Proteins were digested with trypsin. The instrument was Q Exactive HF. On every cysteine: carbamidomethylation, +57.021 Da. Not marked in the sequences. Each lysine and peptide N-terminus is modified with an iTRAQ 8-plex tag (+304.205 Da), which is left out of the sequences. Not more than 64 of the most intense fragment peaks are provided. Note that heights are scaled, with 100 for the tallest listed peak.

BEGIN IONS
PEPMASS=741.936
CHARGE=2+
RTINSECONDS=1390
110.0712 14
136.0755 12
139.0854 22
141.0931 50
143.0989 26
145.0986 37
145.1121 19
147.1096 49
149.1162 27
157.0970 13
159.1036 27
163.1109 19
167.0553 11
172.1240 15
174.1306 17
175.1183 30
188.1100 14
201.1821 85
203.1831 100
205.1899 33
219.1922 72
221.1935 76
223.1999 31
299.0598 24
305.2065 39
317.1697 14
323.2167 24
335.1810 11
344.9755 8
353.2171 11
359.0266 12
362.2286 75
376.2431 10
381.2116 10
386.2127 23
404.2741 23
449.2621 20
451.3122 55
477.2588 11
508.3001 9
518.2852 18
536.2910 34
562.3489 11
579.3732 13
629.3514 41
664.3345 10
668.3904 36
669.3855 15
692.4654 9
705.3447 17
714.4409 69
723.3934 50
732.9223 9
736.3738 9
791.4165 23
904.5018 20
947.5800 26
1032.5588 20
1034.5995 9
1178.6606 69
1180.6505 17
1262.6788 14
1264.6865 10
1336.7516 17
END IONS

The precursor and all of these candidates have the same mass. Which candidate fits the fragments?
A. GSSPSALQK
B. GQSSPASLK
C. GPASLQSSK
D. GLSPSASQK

Chosen: A (GSSPSALQK). Number of matched b and y ions: 11 for A, 3 for B, 3 for C and 6 for D.

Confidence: 0.99
Explained peaks: 362.2286 [b1] | 449.2621 [b2] | 451.3122 [y1] | 508.3001 [a3] | 518.2852 [b3-H2O] | 536.2910 [b3] | 562.3489 [y2-NH3] | 579.3732 [y2] | 692.4654 [y3] | 732.9223 [precursor-H2O++] | 791.4165 [b6] | 904.5018 [b7] | 947.5800 [y6] | 1032.5588 [b8] | 1034.5995 [y7]